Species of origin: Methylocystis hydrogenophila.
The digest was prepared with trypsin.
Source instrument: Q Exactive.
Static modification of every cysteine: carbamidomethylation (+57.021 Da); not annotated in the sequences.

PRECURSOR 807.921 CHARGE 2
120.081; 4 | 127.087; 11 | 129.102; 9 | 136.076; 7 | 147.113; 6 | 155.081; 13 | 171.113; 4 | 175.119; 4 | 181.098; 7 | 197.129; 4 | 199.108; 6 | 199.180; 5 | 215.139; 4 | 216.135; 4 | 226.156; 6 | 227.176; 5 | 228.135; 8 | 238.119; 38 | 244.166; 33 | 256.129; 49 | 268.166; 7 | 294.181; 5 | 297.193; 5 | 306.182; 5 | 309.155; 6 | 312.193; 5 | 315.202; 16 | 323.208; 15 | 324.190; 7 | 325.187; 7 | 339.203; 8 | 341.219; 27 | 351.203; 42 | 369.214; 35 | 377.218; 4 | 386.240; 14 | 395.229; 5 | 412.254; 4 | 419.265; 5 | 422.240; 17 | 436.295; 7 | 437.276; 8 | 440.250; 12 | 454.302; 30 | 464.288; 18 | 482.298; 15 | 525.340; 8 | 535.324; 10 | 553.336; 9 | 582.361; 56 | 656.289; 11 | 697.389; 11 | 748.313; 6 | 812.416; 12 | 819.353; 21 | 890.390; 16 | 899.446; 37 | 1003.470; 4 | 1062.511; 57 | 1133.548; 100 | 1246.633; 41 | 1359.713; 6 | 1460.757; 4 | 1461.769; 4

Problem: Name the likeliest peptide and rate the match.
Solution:
#1 GPTLIAYSDDPVAAPK (0.99)

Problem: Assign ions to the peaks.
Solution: a2 (127.09), y1-H2O (129.10), imm Y (136.08), y1 (147.11), b2 (155.08), internal-VA (171.11), internal-PT-H2O (181.10), internal-PV (197.13), internal-PT (199.11), internal-LI-CO (199.18), internal-TL (215.14), y2-H2O (226.16), internal-LI (227.18), a3 (228.14), b3-H2O (238.12), y2 (244.17), b3 (256.13), internal-PVA (268.17), internal-PTL-H2O (294.18), y3-H2O (297.19), internal-PTL (312.19), y3 (315.20), internal-PVAA (339.20), a4 (341.22), b4-H2O (351.20), b4 (369.21), y4 (386.24), a5 (454.30), b5-H2O (464.29), b5 (482.30), a6 (525.34), b6-H2O (535.32), b6 (553.34), y6 (582.36), y7 (697.39), y8 (812.42), y9 (899.45), y10 (1062.51), y11 (1133.55), y12 (1246.63), y13 (1359.71), y14 (1460.76), y14 M+1 (1461.77)

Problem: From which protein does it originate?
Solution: Large ribosomal subunit protein uL10 (rplJ, A0A9W6LRD1, Methylocystis echinoides), residues 76 to 91 (not unique: other genes encoding it, 1).

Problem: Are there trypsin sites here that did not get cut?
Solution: There are none.

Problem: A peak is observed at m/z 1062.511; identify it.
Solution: Assignment for m/z 1062.511: y10, i.e. the last 10 residues (YSDDPVAAPK), charge 1+.